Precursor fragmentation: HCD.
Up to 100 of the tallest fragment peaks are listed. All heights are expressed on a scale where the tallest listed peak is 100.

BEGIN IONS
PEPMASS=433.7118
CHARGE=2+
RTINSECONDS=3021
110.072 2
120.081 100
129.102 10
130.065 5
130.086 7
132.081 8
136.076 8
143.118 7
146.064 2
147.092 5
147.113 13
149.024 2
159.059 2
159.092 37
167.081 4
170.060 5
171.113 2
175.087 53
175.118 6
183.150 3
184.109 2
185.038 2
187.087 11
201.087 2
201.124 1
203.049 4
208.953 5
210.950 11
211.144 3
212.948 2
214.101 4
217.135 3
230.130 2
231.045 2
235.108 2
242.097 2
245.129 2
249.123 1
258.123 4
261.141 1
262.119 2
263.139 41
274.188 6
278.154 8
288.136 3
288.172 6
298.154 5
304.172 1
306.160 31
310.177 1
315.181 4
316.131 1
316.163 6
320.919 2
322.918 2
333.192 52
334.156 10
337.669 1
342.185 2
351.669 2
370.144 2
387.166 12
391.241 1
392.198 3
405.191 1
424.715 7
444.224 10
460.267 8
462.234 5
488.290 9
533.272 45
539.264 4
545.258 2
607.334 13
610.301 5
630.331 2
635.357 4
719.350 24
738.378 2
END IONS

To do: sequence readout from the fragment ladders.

Converting the precursor at m/z 433.7118 (2+) to neutral mass gives 865.409 Da.

y series | from C-terminus | start H2O + H+ (19.018):
y1 147.113: +128.095 = K
y2 333.192: +186.079 = W
y3 462.234: +129.042 = E
y4 533.272: +71.038 = A
y5 719.350: +186.078 = W
Remaining mass between the last y ion and MH+: 147.07 = F

b series, reading in from the N-terminus, initial value a proton (1.007):
b2 334.156: +333.149 = a gap that could be F + W
b3 405.191: +71.035 = A
The gap from the last b ion to the whole peptide (MH+, less water) is 443.21, which corresponds to unidentified residues

So the match is FWAEWK, and its mass works out to 865.412 Da.

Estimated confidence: confident
Interpreted peaks:
120.081,immonium F
129.102,y_1-H2O
130.086,y_1-NH3
147.113,y_1
159.092,immonium W
201.087,internal-AE
230.130,internal-WA-CO
258.123,internal-WA
288.136,internal-EW-CO
306.160,a_2
315.181,y_2-H2O
316.131,internal-EW
316.163,y_2-NH3
333.192,y_2
334.156,b_2
351.669,y_5-NH3++
387.166,internal-WAE
405.191,b_3
444.224,y_3-H2O
462.234,y_3
533.272,y_4
719.350,y_5